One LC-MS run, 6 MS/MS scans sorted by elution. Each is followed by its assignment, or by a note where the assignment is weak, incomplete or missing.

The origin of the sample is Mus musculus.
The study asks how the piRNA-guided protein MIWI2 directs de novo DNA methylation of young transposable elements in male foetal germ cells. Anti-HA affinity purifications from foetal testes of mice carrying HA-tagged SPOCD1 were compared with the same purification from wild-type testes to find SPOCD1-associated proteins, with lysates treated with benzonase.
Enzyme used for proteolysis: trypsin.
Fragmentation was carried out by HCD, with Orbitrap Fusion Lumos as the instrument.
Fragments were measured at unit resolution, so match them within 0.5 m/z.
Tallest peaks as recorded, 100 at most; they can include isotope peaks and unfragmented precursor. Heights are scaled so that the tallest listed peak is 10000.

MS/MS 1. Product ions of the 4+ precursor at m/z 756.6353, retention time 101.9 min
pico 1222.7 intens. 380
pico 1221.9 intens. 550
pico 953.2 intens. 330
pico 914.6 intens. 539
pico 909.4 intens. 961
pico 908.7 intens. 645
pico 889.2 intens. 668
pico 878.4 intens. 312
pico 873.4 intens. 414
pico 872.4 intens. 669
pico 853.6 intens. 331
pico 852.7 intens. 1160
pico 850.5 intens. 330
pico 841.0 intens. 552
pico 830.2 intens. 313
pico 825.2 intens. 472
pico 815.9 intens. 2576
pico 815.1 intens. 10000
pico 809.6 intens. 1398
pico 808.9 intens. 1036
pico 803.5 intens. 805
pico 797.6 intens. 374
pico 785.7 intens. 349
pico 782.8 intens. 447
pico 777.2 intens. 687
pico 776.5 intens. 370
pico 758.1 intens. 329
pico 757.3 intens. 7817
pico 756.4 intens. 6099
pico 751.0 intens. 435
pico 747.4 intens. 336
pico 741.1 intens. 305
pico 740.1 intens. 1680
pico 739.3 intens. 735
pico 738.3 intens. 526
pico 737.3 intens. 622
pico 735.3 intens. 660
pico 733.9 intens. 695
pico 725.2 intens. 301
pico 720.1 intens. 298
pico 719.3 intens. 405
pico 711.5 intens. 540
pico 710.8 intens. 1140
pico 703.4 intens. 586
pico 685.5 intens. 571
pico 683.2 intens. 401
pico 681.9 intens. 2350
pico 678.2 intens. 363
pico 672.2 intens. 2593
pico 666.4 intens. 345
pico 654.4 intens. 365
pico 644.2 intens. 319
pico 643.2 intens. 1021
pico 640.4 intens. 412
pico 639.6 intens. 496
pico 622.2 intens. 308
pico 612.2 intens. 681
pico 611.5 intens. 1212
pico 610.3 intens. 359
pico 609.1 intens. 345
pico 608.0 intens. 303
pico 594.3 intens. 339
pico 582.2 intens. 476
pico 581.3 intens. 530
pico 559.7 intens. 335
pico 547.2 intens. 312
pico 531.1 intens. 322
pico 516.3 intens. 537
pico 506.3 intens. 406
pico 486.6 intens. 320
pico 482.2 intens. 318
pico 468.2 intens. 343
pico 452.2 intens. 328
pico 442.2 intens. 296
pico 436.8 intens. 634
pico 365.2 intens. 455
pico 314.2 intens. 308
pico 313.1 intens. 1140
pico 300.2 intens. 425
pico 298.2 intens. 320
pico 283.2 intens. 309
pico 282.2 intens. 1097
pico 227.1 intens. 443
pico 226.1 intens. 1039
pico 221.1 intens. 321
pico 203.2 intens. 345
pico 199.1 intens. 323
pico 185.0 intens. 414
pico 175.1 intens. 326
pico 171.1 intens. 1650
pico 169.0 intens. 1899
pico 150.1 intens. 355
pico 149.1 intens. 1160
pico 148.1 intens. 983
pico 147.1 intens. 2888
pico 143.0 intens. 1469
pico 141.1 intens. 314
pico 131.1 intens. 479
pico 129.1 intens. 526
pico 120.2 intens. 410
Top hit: AVEPALPQSPAGGAGAKDWTFVHNDIFAR isolated at M+1 (confidence 99%)
Mods: none
Cleavages seen: 11 of 28
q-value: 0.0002
Taxon: Mus musculus
Neutral mass: 3022.512 Da (M+1 peak)
Order not shown by the fragments: A1-V2, P4-A5, P7-Q8, P10-D18, W19-V22, N24-D25, I26-A28
Fragment ions:
Imm-F	120.2
a2	143.0
b2	171.1
y1	175.1
b3-H2O	282.2
b3	300.2
b5	468.2
y4	506.3
b6	581.3
b15-H2O(2+)	643.2
y20(3+)	710.8
y6	735.3
y21(3+)	740.1
b18(2+)	809.6
y23(3+)	815.1
y24(3+)	852.7
y7	872.4
y7 M+1	873.4

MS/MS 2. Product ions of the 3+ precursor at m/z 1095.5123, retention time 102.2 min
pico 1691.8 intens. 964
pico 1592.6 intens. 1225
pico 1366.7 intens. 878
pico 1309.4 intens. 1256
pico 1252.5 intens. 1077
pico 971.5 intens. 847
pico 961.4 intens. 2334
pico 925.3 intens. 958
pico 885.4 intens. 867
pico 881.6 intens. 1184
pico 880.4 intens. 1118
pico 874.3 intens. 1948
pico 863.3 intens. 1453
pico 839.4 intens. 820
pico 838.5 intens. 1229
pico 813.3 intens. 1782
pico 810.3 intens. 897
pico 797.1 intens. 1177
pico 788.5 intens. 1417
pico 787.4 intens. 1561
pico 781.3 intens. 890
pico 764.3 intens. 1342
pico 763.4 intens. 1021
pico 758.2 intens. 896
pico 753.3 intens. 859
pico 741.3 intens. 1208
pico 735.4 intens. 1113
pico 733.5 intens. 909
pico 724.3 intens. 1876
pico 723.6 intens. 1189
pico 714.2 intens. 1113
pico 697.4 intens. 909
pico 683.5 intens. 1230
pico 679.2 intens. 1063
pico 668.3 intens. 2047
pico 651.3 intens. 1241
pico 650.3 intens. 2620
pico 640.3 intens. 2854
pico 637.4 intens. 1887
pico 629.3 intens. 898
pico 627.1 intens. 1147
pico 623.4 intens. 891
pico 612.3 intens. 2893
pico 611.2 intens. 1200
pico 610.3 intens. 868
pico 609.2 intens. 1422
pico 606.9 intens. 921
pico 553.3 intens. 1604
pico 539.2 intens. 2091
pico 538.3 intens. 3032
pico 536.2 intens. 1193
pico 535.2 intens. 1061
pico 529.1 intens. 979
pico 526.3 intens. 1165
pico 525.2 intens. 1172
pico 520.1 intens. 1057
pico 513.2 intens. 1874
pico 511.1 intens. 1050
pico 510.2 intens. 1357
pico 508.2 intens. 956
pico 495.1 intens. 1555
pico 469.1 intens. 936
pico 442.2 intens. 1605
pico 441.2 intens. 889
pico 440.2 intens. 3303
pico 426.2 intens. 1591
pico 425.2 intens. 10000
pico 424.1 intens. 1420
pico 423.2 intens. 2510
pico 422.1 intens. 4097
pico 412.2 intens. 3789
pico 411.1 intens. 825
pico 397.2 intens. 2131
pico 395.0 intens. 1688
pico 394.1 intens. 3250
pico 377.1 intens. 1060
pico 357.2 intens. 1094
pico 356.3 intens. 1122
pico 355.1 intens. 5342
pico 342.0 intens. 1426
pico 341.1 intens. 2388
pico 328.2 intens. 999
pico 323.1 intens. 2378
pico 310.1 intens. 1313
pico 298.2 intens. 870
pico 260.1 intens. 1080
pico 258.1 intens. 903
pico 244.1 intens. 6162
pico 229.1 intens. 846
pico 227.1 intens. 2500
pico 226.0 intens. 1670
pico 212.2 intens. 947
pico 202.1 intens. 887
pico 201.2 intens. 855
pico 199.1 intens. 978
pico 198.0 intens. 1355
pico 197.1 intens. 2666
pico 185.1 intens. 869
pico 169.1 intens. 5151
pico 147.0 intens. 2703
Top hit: ENPVLDIVSNPEQSAVEQGDSN[Deamidated]SSFNEHLK (confidence 55%); or ENPVLDIVSNPEQSAVEQ[Deamidated]GDSNSSFNEHLK (confidence 30%); or other (confidence 15%)
Neutral mass: 3283.515 Da
Fragment ions (first sequence):
y1	147.0
b2-H2O	226.0
b2	244.1
y2	260.1
b3-H2O	323.1
b3	341.1
y6(2+)	394.1
y3	397.2
a4	412.2
b4-H2O	422.1
b4	440.2
b4 M+1	441.2
y4-H2O	508.2
a5	525.2
y4	526.3
b5-H2O	535.2
b5	553.3
y5	640.3
b6-H2O	650.3
b6-H2O M+1	651.3
b6	668.3
a7	753.3
b7-NH3	764.3
b7	781.3
y6	787.4
b8-NH3	863.3
y7	874.3
b8	880.4
y17(2+)	925.3
y8	961.4
y23(2+)	1252.5
y24(2+)	1309.4
y25(2+)	1366.7
y14	1592.6
y15	1691.8

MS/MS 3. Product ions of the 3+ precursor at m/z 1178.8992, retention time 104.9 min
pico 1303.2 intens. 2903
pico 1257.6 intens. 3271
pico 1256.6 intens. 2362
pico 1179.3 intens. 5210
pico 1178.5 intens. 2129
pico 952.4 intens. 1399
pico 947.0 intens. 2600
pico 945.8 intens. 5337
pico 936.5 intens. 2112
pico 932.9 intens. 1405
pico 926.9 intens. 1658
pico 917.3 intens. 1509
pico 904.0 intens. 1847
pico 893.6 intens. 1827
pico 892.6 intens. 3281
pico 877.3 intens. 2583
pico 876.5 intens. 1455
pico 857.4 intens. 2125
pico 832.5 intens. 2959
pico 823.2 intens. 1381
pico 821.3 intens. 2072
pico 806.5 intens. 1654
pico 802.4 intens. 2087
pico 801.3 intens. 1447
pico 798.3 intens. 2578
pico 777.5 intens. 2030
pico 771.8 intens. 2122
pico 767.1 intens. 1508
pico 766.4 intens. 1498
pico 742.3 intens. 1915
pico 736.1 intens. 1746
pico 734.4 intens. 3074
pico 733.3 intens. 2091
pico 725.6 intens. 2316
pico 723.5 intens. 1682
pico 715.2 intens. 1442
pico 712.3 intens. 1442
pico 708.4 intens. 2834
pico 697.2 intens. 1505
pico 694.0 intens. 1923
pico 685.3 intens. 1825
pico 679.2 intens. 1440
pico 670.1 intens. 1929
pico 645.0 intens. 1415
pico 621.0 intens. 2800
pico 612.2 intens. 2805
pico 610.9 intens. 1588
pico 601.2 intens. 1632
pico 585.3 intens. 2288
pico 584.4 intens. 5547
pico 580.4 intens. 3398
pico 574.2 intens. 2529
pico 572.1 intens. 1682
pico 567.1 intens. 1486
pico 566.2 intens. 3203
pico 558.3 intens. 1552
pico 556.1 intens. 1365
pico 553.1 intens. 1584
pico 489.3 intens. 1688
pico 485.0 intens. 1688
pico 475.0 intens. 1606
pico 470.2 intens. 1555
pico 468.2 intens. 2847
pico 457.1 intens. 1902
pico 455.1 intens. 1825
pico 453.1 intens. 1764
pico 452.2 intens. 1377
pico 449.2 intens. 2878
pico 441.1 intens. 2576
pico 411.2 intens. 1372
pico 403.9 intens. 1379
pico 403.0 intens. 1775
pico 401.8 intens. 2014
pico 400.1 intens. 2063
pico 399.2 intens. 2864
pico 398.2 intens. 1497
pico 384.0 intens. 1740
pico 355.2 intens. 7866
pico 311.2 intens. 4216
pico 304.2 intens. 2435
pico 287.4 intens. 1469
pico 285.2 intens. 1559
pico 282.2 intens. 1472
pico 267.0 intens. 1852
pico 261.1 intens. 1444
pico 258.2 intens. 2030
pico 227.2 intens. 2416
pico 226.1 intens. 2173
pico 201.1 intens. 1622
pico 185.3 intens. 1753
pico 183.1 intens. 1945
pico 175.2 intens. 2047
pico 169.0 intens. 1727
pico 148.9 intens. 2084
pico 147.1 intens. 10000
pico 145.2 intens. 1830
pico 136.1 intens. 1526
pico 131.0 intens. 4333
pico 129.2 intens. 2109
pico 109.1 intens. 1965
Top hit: EAGASSVLSQGVDPQNTFYVLNPHSNLSSTEER isolated at M+1 (confidence 85%); or other (confidence 15%)
Mods: none
Cleavages seen: 9 of 32
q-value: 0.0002
Taxon: Mus musculus
Neutral mass: 3533.676 Da (M+1 peak)
Order not shown by the fragments: E1-A2, A4-L8, Q10-N22, H24-L27, S28-E31
Fragment ions:
Imm-Y	136.1
y1	175.2
b2-H2O	183.1
b2	201.1
b3	258.2
y2	304.2
y5(2+) or b4-H2O	311.2
y6(2+)	355.2
b5-H2O	398.2
y10(2+)	580.4
y6	708.4
b8	715.2
b9	802.4
y7 or b17(2+)	821.3
y11	1256.6

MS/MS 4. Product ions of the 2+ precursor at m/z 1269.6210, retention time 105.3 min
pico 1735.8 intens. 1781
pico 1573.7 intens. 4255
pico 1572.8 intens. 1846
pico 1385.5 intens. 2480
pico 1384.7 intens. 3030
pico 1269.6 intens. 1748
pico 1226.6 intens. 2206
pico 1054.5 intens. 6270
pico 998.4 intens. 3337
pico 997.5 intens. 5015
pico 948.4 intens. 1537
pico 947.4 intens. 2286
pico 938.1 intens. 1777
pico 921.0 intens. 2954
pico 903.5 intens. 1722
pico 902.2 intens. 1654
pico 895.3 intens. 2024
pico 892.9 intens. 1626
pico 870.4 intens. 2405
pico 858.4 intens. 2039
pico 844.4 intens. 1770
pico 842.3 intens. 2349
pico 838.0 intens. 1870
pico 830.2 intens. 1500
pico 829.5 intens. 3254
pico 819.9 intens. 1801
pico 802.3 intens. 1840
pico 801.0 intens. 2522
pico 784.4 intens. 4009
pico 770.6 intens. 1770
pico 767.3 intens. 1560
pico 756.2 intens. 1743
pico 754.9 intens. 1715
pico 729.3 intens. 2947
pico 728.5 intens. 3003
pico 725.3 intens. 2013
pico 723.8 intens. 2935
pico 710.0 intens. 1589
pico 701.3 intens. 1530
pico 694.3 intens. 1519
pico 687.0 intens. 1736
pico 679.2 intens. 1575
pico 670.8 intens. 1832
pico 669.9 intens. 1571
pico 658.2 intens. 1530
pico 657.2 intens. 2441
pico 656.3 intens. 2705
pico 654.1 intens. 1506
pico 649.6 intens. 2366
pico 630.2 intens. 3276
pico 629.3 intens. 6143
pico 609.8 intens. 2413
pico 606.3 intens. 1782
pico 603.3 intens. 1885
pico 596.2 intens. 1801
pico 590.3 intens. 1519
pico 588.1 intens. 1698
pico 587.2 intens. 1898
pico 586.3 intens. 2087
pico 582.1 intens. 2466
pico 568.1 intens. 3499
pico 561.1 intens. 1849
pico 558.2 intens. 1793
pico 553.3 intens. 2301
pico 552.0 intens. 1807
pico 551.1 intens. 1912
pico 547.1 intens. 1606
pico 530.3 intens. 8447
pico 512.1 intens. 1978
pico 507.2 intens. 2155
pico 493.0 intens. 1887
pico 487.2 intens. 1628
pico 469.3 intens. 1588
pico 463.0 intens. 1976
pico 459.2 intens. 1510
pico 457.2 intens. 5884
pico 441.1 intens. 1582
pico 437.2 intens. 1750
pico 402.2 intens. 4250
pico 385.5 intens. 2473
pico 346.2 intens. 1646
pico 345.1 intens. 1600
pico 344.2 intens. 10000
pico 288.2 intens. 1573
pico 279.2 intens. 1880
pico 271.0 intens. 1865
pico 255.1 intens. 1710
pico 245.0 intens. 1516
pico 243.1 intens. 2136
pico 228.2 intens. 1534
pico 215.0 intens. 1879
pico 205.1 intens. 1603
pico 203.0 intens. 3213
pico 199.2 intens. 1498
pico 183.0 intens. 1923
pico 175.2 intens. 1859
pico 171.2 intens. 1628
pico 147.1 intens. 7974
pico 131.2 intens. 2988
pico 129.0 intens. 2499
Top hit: TNQLEDTYGMSAATGPATVVQNLR isolated at M+1 (confidence 99%)
Mods: none
Cleavages seen: 17 of 23
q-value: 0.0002
Taxon: Mus musculus
Neutral mass: 2537.227 Da (M+1 peak)
Order not shown by the fragments: T1-Q3, G9-M10, A13-T14, P16-A17, L23-R24
Fragment ions:
y2	288.2
b3	344.2
y3	402.2
b4	457.2
y4	530.3
a5	558.2
b5	586.3
y5	629.3
y5 M+1	630.2
y13(2+)	649.6
b6	701.3
y6	728.5
b7-H2O	784.4
b7	802.3
y7	829.5
b8-H2O	947.4
y9	997.5
y9 M+1	998.4
y10	1054.5
y12	1226.6
y14	1384.7
y16	1572.8
y17	1735.8

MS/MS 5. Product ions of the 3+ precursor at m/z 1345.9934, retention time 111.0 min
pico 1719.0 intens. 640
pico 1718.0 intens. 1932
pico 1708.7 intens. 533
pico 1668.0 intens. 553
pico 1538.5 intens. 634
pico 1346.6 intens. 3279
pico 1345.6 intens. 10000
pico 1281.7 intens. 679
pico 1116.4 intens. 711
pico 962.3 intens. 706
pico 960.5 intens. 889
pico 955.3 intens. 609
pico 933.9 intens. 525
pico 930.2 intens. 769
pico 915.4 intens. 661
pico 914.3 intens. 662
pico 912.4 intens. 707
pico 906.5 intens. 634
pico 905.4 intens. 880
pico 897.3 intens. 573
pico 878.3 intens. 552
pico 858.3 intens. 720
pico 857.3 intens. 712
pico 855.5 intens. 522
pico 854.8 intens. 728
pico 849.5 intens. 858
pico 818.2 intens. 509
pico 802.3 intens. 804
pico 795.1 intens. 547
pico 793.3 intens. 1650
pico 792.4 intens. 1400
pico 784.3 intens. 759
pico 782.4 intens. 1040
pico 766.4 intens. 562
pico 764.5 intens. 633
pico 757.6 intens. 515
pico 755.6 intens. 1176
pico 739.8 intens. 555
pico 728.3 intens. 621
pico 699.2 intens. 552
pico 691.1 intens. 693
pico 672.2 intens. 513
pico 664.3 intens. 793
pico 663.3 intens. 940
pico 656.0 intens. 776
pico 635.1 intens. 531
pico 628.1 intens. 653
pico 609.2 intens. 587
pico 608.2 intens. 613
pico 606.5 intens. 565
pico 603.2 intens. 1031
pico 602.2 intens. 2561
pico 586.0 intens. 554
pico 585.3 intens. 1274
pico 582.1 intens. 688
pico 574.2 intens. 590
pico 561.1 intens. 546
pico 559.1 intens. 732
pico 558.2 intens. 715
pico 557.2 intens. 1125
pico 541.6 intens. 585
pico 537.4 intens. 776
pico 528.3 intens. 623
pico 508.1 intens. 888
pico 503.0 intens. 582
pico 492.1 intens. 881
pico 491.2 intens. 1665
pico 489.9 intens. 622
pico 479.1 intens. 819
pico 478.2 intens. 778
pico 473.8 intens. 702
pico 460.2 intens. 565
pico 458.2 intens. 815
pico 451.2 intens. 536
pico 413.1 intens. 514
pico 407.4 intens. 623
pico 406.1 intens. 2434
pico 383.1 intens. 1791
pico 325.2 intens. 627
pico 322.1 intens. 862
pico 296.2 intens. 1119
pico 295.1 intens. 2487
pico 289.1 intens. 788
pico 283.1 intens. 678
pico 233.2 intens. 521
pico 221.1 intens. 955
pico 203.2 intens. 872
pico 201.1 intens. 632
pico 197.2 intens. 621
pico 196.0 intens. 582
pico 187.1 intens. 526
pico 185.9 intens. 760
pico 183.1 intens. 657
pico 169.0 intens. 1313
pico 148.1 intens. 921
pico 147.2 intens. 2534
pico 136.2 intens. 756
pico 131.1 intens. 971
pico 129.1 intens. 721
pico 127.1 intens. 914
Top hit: YGGQPVPNFPSKLQVEPAVDTSGVQC[Carbamidomethyl]YGPGIEGQGVFR isolated at M+1 (confidence 80%); or other (confidence 20%)
Neutral mass: 4034.958 Da (M+1 peak)
Fragment ions:
b2	221.1
y2	322.1
b4	406.1
y4-H2O	460.2
y4	478.2
b5	503.0
a6	574.2
b6	602.2
b6 M+1	603.2
y5	606.5
y6	663.3
b7	699.2
b14(2+)	757.6
y14(2+)	784.3
y7	792.4
y8	905.4
y8 M+1	906.5
b9	960.5
y9	962.3
y11	1116.4
y29(2+)	1538.5

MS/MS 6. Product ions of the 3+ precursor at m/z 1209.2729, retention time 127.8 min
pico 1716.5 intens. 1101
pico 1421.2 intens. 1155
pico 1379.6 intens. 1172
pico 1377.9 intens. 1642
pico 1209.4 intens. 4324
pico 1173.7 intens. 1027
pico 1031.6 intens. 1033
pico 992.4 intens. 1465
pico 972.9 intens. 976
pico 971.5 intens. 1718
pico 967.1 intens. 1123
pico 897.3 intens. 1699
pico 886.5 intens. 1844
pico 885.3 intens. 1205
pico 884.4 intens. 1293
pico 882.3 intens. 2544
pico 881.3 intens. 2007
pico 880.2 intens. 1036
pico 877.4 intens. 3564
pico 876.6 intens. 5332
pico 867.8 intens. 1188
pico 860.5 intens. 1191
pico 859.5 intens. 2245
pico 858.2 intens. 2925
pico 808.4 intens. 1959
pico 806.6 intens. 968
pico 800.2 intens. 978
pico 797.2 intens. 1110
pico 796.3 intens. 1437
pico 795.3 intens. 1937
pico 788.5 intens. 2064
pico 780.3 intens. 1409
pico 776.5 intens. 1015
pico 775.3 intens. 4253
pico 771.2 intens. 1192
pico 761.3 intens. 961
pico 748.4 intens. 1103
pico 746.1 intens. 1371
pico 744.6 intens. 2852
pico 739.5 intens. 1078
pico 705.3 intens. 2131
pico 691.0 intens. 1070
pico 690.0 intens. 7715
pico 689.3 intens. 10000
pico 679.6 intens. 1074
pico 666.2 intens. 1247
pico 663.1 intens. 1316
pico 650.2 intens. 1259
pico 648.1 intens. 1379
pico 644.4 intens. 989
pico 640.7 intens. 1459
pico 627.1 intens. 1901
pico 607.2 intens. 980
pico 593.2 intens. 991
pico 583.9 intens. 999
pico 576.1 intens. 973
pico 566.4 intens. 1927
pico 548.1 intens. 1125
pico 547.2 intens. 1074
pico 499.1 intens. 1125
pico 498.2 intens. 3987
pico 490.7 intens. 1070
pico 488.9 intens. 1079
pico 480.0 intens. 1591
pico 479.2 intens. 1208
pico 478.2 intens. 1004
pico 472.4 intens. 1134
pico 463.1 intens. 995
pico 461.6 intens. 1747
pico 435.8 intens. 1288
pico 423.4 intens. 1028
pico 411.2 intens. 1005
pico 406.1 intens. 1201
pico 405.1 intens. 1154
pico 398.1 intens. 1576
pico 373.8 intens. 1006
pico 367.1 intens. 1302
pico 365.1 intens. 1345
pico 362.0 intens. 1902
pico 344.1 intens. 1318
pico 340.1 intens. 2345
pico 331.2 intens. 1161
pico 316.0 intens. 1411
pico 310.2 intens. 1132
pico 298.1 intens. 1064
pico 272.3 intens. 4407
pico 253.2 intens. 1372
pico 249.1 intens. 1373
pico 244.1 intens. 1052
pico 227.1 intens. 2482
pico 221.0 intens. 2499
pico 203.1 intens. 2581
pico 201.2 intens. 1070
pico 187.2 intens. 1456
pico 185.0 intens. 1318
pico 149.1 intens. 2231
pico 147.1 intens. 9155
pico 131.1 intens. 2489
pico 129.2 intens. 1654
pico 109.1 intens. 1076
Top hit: IYESVLTPPPLGALETPEPELPPADDSPAEPEPR isolated at M+2 (confidence 90%)
Mods: none
Cleavages seen: 10 of 33
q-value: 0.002
Taxon: Mus musculus
Neutral mass: 3624.797 Da (M+2 peak)
Order not shown by the fragments: I1-E3, S4-L6, T7-L21, P23-D26, P28-A29, P33-R34
Fragment ions:
y3(2+)	201.2
a2	249.1
y2	272.3
y7(2+)	398.1
b3	406.1
y4	498.2
y4 M+1	499.1
y5	627.1
y12(2+)	640.7
y13(2+)	689.3
b6	705.3
y7	795.3
y8	882.3
b33-H2O(2+)	1716.5